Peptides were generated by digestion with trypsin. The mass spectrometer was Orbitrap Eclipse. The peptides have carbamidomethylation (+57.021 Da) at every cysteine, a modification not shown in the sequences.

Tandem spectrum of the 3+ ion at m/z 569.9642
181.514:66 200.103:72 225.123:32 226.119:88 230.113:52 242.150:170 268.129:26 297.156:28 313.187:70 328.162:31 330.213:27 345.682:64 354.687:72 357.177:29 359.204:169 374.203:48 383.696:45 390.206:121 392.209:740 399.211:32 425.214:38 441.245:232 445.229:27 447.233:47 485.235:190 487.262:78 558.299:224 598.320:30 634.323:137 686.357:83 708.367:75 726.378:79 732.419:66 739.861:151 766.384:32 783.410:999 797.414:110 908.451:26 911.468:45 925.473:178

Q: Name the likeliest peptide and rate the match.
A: LQAQPSTAQPQAQPSR (prob. 99%)

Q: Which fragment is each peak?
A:
359.20 y_3+
487.26 y_4+
558.30 y_5+
686.36 y_6+
783.41 y_7+
392.21 y_7++
911.47 y_8+
634.32 y_12++
242.15 b_2+
313.19 b_3+
441.25 b_4+
726.38 b_7+
797.41 b_8+
925.47 b_9+
766.38 y_7-NH3+
383.70 y_7-NH3++
447.23 y_8-H2O++
225.12 b_2-NH3+
708.37 b_7-H2O+
908.45 b_9-NH3+
200.10 internal QA
226.12 internal QP
297.16 internal AQP
328.16 internal QAQ
357.18 internal PSTA
425.21 internal QAQP
485.24 internal PSTAQ